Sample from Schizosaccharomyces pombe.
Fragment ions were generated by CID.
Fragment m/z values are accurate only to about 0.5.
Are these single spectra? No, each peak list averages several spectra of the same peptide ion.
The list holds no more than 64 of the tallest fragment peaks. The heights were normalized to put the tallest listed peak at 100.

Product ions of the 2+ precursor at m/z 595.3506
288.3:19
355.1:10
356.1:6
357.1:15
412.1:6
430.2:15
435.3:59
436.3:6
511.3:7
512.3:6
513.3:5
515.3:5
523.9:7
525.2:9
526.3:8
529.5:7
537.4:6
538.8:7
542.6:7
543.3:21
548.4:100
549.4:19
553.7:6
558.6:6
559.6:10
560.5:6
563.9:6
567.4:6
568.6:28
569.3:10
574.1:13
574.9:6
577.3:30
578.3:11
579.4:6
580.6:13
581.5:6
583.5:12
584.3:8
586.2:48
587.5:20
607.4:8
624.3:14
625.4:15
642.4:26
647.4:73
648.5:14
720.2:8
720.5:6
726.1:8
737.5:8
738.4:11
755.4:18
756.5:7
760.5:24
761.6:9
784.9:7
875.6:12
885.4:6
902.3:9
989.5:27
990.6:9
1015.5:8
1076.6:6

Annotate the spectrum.
y2 +LR	288.3
y3 +F	435.3
y4 +L	548.4
y5 +V	647.4
y6 +L	760.5
y7 +D	875.6
y8 +N	989.5
y9 +S	1076.6
y9^2+	538.8
b4	430.2
b5 +L	543.3
b6 +V	642.4
b7 +L	755.4
b9 +FL	1015.5
b5-H2O	525.2
b6-H2O	624.3
b6-NH3	625.4
b7-H2O	737.5
b7-NH3	738.4
b8-NH3	885.4
a5	515.3
prec-H2O^2+	586.2
y3 isotope	436.3
y4 isotope	549.4
y5 isotope	648.5
b7 isotope	756.5
y6 isotope	761.6
y8 isotope	990.6

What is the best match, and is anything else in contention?
1. LSNDLVLFLR | 0.99

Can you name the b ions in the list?
b4, b5, b6, b7 and b9.

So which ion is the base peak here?
m/z 548.4 is y4: the last 4 residues (LFLR), charge 1+.

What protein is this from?
GTP-binding protein gtr2 (gtr2, O74544), residues 263 to 272.

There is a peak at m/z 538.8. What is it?
m/z 538.8 is due to y9^2+, that is, the last 9 residues (SNDLVLFLR), charge 2+.